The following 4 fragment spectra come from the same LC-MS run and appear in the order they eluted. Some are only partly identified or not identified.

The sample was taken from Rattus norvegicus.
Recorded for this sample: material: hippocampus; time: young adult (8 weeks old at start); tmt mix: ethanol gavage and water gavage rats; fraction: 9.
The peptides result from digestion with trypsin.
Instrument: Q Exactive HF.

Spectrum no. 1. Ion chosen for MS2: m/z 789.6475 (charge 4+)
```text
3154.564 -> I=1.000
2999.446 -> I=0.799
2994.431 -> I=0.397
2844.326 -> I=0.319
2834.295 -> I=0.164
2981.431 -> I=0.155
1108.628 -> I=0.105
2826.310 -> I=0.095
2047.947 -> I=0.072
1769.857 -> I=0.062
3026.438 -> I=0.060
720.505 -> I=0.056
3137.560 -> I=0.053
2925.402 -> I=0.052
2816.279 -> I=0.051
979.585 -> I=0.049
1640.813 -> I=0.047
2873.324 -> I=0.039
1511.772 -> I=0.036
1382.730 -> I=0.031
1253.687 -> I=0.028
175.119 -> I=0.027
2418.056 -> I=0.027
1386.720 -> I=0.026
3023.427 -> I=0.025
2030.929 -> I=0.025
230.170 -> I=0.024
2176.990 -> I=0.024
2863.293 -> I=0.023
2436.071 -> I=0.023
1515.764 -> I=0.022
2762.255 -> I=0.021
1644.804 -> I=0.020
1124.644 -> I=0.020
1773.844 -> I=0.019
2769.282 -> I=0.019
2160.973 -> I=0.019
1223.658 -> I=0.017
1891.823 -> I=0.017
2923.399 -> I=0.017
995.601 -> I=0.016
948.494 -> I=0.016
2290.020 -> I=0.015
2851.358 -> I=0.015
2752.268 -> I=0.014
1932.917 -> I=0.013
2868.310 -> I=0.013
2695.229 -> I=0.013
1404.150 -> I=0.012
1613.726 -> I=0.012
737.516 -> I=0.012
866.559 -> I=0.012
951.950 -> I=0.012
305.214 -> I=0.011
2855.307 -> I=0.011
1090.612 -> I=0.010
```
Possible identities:
1) (tmtpro)-K(tmtpro)EEEEEEEEYDEGSN(deam)LK(tmtpro)R [high, 95%]
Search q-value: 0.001; Source protein: Malectin (Mlec, Q5FVQ4); Species: Rattus norvegicus; Precursor neutral mass: 3154.561 Da; Residues whose order the peaks leave open: G13-N15, L16-K17
Identified fragments:
```text
3154.564 -> I=1.000 <unknown>
2999.446 -> I=0.799 <unknown>
2994.431 -> I=0.397 <unknown>
2844.326 -> I=0.319 <unknown>
2834.295 -> I=0.164 <unknown>
2981.431 -> I=0.155 <b17>
1108.628 -> I=0.105 <y7>
2826.310 -> I=0.095 <unknown>
2047.947 -> I=0.072 <b11>
1769.857 -> I=0.062 <b9>
3026.438 -> I=0.060 <unknown>
720.505 -> I=0.056 <y3>
3137.560 -> I=0.053 <unknown>
2925.402 -> I=0.052 <unknown>
2816.279 -> I=0.051 <unknown>
979.585 -> I=0.049 <y6>
1640.813 -> I=0.047 <b8>
2873.324 -> I=0.039 <unknown>
1511.772 -> I=0.036 <b7>
1382.730 -> I=0.031 <b6>
1253.687 -> I=0.028 <b5>
175.119 -> I=0.027 <y1>
2418.056 -> I=0.027 <b15-H2O>
1386.720 -> I=0.026 <y9>
3023.427 -> I=0.025 <unknown>
2030.929 -> I=0.025 <b11-NH3>
230.170 -> I=0.024 <unknown>
2176.990 -> I=0.024 <b12>
2863.293 -> I=0.023 <unknown>
2436.071 -> I=0.023 <b15>
1515.764 -> I=0.022 <y10>
2762.255 -> I=0.021 <unknown>
1644.804 -> I=0.020 <y11>
1124.644 -> I=0.020 <b4>
1773.844 -> I=0.019 <y12>
2769.282 -> I=0.019 <unknown>
2160.973 -> I=0.019 <y15>
1223.658 -> I=0.017 <y8>
1891.823 -> I=0.017 <unknown>
2923.399 -> I=0.017 <unknown>
995.601 -> I=0.016 <b3>
948.494 -> I=0.016 <unknown>
2290.020 -> I=0.015 <y16>
2851.358 -> I=0.015 <unknown>
2752.268 -> I=0.014 <unknown>
1932.917 -> I=0.013 <b10>
2868.310 -> I=0.013 <unknown>
2695.229 -> I=0.013 <unknown>
1404.150 -> I=0.012 <unknown>
1613.726 -> I=0.012 <unknown>
737.516 -> I=0.012 <b1>
866.559 -> I=0.012 <b2>
951.950 -> I=0.012 <y13++>
305.214 -> I=0.011 <cleaved tag>
2855.307 -> I=0.011 <unknown>
1090.612 -> I=0.010 <y7-H2O>
```

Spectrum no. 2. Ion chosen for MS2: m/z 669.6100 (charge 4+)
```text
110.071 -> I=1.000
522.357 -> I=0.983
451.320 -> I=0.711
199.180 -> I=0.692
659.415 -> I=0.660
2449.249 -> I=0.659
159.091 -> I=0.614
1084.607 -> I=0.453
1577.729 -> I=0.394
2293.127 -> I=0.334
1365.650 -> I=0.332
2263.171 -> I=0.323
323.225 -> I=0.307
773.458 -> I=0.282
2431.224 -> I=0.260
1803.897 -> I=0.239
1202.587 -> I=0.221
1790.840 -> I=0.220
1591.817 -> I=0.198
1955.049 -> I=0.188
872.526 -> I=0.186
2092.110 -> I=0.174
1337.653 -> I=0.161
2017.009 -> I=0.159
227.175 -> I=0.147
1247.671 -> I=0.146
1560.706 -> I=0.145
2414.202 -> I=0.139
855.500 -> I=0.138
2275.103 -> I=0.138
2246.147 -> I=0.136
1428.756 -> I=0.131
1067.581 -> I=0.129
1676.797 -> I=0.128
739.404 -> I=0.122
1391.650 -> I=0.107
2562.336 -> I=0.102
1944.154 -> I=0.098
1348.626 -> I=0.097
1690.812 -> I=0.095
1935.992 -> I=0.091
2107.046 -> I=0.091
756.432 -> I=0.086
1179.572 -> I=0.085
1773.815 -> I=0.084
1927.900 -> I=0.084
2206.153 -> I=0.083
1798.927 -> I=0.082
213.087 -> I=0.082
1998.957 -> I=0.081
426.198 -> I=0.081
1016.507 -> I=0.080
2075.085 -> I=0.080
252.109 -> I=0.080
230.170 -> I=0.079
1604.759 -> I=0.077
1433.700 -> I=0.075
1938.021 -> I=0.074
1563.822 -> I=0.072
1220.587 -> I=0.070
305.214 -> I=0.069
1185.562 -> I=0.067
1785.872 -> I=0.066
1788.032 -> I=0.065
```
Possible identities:
1) (tmtpro)-IIWGNHSSTQYPDVNHAK(tmtpro) [high, 90%]
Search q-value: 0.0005; Source protein: Malate dehydrogenase, cytoplasmic (Mdh1, O88989); Species: Rattus norvegicus; Precursor neutral mass: 2674.411 Da; Residues whose order the peaks leave open: I1-Q10, P12-D13
Identified fragments:
```text
110.071 -> I=1.000 <imm H>
522.357 -> I=0.983 <y2>
451.320 -> I=0.711 <y1>
199.180 -> I=0.692 <unknown>
659.415 -> I=0.660 <y3>
2449.249 -> I=0.659 <unknown>
159.091 -> I=0.614 <imm W>
1084.607 -> I=0.453 <y7>
1577.729 -> I=0.394 <unknown>
2293.127 -> I=0.334 <unknown>
1365.650 -> I=0.332 <unknown>
2263.171 -> I=0.323 <unknown>
323.225 -> I=0.307 <unknown>
773.458 -> I=0.282 <y4>
2431.224 -> I=0.260 <unknown>
1803.897 -> I=0.239 <b13>
1202.587 -> I=0.221 <unknown>
1790.840 -> I=0.220 <unknown>
1591.817 -> I=0.198 <b11>
1955.049 -> I=0.188 <unknown>
872.526 -> I=0.186 <y5>
2092.110 -> I=0.174 <unknown>
1337.653 -> I=0.161 <unknown>
2017.009 -> I=0.159 <b15>
227.175 -> I=0.147 <unknown>
1247.671 -> I=0.146 <y8>
1560.706 -> I=0.145 <unknown>
2414.202 -> I=0.139 <unknown>
855.500 -> I=0.138 <y5-NH3>
2275.103 -> I=0.138 <unknown>
2246.147 -> I=0.136 <unknown>
1428.756 -> I=0.131 <b10>
1067.581 -> I=0.129 <y7-NH3>
1676.797 -> I=0.128 <unknown>
739.404 -> I=0.122 <unknown>
1391.650 -> I=0.107 <unknown>
2562.336 -> I=0.102 <unknown>
1944.154 -> I=0.098 <unknown>
1348.626 -> I=0.097 <unknown>
1690.812 -> I=0.095 <unknown>
1935.992 -> I=0.091 <unknown>
2107.046 -> I=0.091 <unknown>
756.432 -> I=0.086 <y4-NH3>
1179.572 -> I=0.085 <unknown>
1773.815 -> I=0.084 <unknown>
1927.900 -> I=0.084 <unknown>
2206.153 -> I=0.083 <unknown>
1798.927 -> I=0.082 <unknown>
213.087 -> I=0.082 <internal-PD>
1998.957 -> I=0.081 <unknown>
426.198 -> I=0.081 <internal-PDVN>
1016.507 -> I=0.080 <unknown>
2075.085 -> I=0.080 <unknown>
252.109 -> I=0.080 <internal-NH>
230.170 -> I=0.079 <unknown>
1604.759 -> I=0.077 <unknown>
1433.700 -> I=0.075 <unknown>
1938.021 -> I=0.074 <unknown>
1563.822 -> I=0.072 <a11>
1220.587 -> I=0.070 <unknown>
305.214 -> I=0.069 <cleaved tag>
1185.562 -> I=0.067 <unknown>
1785.872 -> I=0.066 <b13-H2O>
1788.032 -> I=0.065 <unknown>
```

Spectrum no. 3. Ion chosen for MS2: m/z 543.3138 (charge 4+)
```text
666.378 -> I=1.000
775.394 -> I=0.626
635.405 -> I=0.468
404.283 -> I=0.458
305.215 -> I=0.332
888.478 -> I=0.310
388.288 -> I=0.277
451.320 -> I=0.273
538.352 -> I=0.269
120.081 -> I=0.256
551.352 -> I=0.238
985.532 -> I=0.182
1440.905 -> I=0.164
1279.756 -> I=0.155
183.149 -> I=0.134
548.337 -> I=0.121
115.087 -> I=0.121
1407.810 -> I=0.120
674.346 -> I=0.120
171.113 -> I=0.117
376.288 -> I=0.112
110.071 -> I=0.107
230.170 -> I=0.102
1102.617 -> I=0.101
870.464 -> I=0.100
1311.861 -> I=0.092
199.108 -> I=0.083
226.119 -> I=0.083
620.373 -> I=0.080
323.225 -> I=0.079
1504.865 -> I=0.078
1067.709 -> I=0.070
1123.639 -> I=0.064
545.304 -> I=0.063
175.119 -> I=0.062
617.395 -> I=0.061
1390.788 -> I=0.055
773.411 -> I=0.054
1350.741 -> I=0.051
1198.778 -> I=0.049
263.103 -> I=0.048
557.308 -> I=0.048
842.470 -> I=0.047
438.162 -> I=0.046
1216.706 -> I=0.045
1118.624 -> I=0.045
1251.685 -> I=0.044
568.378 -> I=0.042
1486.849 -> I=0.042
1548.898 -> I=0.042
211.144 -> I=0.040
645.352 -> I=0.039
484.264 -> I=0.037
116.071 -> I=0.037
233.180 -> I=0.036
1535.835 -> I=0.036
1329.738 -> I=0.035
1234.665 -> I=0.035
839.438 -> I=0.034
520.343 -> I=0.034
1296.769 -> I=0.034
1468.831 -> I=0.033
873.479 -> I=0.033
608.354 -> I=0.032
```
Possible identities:
1) (tmtpro)-VFDPQN(-nh3)DK(tmtpro)PSK(tmtpro) [low, 50%]
2) (tmtpro)-VFDPQ(-nh3)NDK(tmtpro)PSK(tmtpro) [very low, 25%]
Precursor neutral mass: 2169.226 Da
Identified fragments, assuming the first:
```text
666.378 -> I=1.000 <b3>
775.394 -> I=0.626 <unknown>
635.405 -> I=0.468 <y3>
404.283 -> I=0.458 <b1>
305.215 -> I=0.332 <cleaved tag>
888.478 -> I=0.310 <unknown>
388.288 -> I=0.277 <unknown>
451.320 -> I=0.273 <y1>
538.352 -> I=0.269 <y2>
120.081 -> I=0.256 <imm F>
551.352 -> I=0.238 <b2>
985.532 -> I=0.182 <unknown>
1440.905 -> I=0.164 <unknown>
1279.756 -> I=0.155 <y6>
183.149 -> I=0.134 <unknown>
548.337 -> I=0.121 <internal-DK(tmtpro)>
115.087 -> I=0.121 <unknown>
1407.810 -> I=0.120 <y7>
674.346 -> I=0.120 <unknown>
171.113 -> I=0.117 <unknown>
376.288 -> I=0.112 <a1>
110.071 -> I=0.107 <unknown>
230.170 -> I=0.102 <unknown>
1102.617 -> I=0.101 <unknown>
870.464 -> I=0.100 <internal-PQN(-nh3)DK(tmtpro)>
1311.861 -> I=0.092 <unknown>
199.108 -> I=0.083 <unknown>
226.119 -> I=0.083 <internal-PQ>
620.373 -> I=0.080 <unknown>
323.225 -> I=0.079 <unknown>
1504.865 -> I=0.078 <y8>
1067.709 -> I=0.070 <y4>
1123.639 -> I=0.064 <unknown>
545.304 -> I=0.063 <unknown>
175.119 -> I=0.062 <unknown>
617.395 -> I=0.061 <y3-H2O>
1390.788 -> I=0.055 <y7-NH3>
773.411 -> I=0.054 <internal-QN(-nh3)DK(tmtpro)>
1350.741 -> I=0.051 <unknown>
1198.778 -> I=0.049 <unknown>
263.103 -> I=0.048 <internal-FD>
557.308 -> I=0.048 <unknown>
842.470 -> I=0.047 <unknown>
438.162 -> I=0.046 <internal-DPQN(-nh3)>
1216.706 -> I=0.045 <unknown>
1118.624 -> I=0.045 <unknown>
1251.685 -> I=0.044 <unknown>
568.378 -> I=0.042 <unknown>
1486.849 -> I=0.042 <y8-H2O>
1548.898 -> I=0.042 <unknown>
211.144 -> I=0.040 <unknown>
645.352 -> I=0.039 <internal-N(-nh3)DK(tmtpro)>
484.264 -> I=0.037 <unknown>
116.071 -> I=0.037 <unknown>
233.180 -> I=0.036 <unknown>
1535.835 -> I=0.036 <b8>
1329.738 -> I=0.035 <unknown>
1234.665 -> I=0.035 <unknown>
839.438 -> I=0.034 <unknown>
520.343 -> I=0.034 <y2-H2O>
1296.769 -> I=0.034 <unknown>
1468.831 -> I=0.033 <unknown>
873.479 -> I=0.033 <b5-H2O>
608.354 -> I=0.032 <unknown>
```

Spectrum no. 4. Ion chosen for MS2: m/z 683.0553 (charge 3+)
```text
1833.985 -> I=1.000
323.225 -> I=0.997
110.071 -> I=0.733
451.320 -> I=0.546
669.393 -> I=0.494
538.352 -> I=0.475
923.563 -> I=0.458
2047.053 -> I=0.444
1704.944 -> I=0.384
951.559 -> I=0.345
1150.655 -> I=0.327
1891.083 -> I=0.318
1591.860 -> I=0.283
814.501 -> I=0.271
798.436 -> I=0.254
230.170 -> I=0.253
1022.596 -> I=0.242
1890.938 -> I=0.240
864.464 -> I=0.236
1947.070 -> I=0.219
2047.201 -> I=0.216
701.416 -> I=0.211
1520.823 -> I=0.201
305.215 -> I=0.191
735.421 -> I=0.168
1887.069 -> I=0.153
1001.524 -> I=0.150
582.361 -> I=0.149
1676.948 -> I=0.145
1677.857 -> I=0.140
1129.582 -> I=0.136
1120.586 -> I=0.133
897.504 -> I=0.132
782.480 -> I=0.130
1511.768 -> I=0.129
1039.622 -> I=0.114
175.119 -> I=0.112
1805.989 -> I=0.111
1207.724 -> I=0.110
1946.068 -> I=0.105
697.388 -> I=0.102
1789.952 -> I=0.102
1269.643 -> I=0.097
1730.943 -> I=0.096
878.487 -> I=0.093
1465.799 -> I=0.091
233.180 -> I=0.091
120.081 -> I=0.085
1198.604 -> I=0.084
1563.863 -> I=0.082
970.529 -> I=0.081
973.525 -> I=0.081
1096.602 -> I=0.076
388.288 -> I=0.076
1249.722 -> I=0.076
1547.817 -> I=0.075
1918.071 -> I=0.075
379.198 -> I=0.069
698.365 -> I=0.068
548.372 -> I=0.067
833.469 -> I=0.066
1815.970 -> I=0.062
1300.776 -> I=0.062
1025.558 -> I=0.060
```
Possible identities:
1) (tmtpro)-Q(-nh3)IATLHAQVTDMK(tmtpro) [moderate, 70%]
Precursor neutral mass: 2046.144 Da
Identified fragments:
```text
1833.985 -> I=1.000 <unknown>
323.225 -> I=0.997 <unknown>
110.071 -> I=0.733 <imm H>
451.320 -> I=0.546 <y1>
669.393 -> I=0.494 <unknown>
538.352 -> I=0.475 <unknown>
923.563 -> I=0.458 <a6>
2047.053 -> I=0.444 <unknown>
1704.944 -> I=0.384 <unknown>
951.559 -> I=0.345 <b6>
1150.655 -> I=0.327 <b8>
1891.083 -> I=0.318 <unknown>
1591.860 -> I=0.283 <unknown>
814.501 -> I=0.271 <b5>
798.436 -> I=0.254 <y4>
230.170 -> I=0.253 <unknown>
1022.596 -> I=0.242 <b7>
1890.938 -> I=0.240 <unknown>
864.464 -> I=0.236 <unknown>
1947.070 -> I=0.219 <unknown>
2047.201 -> I=0.216 <unknown>
701.416 -> I=0.211 <b4>
1520.823 -> I=0.201 <unknown>
305.215 -> I=0.191 <cleaved tag>
735.421 -> I=0.168 <unknown>
1887.069 -> I=0.153 <unknown>
1001.524 -> I=0.150 <unknown>
582.361 -> I=0.149 <y2>
1676.948 -> I=0.145 <unknown>
1677.857 -> I=0.140 <unknown>
1129.582 -> I=0.136 <unknown>
1120.586 -> I=0.133 <unknown>
897.504 -> I=0.132 <y5>
782.480 -> I=0.130 <unknown>
1511.768 -> I=0.129 <unknown>
1039.622 -> I=0.114 <unknown>
175.119 -> I=0.112 <unknown>
1805.989 -> I=0.111 <unknown>
1207.724 -> I=0.110 <unknown>
1946.068 -> I=0.105 <unknown>
697.388 -> I=0.102 <y3>
1789.952 -> I=0.102 <unknown>
1269.643 -> I=0.097 <unknown>
1730.943 -> I=0.096 <unknown>
878.487 -> I=0.093 <unknown>
1465.799 -> I=0.091 <b11>
233.180 -> I=0.091 <unknown>
120.081 -> I=0.085 <unknown>
1198.604 -> I=0.084 <unknown>
1563.863 -> I=0.082 <unknown>
970.529 -> I=0.081 <unknown>
973.525 -> I=0.081 <unknown>
1096.602 -> I=0.076 <y7>
388.288 -> I=0.076 <unknown>
1249.722 -> I=0.076 <b9>
1547.817 -> I=0.075 <unknown>
1918.071 -> I=0.075 <unknown>
379.198 -> I=0.069 <unknown>
698.365 -> I=0.068 <unknown>
548.372 -> I=0.067 <unknown>
833.469 -> I=0.066 <unknown>
1815.970 -> I=0.062 <unknown>
1300.776 -> I=0.062 <unknown>
1025.558 -> I=0.060 <y6>
```